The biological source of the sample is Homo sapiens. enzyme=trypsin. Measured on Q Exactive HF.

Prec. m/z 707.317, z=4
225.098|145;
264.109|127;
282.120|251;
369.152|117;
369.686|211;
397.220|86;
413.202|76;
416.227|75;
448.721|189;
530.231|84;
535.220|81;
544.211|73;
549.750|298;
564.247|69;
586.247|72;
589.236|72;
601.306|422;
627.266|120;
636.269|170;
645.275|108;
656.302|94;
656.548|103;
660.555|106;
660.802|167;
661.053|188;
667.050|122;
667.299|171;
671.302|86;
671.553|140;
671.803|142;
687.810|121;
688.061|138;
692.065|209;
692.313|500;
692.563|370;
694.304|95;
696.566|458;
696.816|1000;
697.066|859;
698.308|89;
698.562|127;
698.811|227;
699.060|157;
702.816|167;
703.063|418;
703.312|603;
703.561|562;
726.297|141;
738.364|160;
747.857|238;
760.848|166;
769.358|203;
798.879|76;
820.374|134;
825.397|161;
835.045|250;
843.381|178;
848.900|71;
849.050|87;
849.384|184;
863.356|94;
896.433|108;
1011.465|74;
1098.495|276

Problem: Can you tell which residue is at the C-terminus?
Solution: Arginine (R).

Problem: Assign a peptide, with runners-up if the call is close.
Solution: SGHSGYHHSHTTPQGR(cit)SDASHGQSGPR (strong)

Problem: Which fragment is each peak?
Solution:
mz,ion
703.312,parent-NH3++++ M+1
703.561,parent-NH3++++ M+2
601.306,y6
703.063,parent-NH3++++
549.750,y11++
1098.495,y11
282.120,b3
369.686,y7++
769.358,y15++
448.721,y9++
849.384,y24+++ M+1
636.269,b12-H2O++
702.816,parent-H2O++++
760.848,y15-NH3++
825.397,y8
738.364,y7
671.803,y25++++ M+2
726.297,b7
671.553,y25++++ M+1
264.109,b3-H2O
369.152,b4
896.433,y9
645.275,b12++
863.356,b8
849.050,y24+++
671.302,y25++++
535.220,b10-H2O++
413.202,y8++
416.227,y4
1011.465,y10
589.236,b6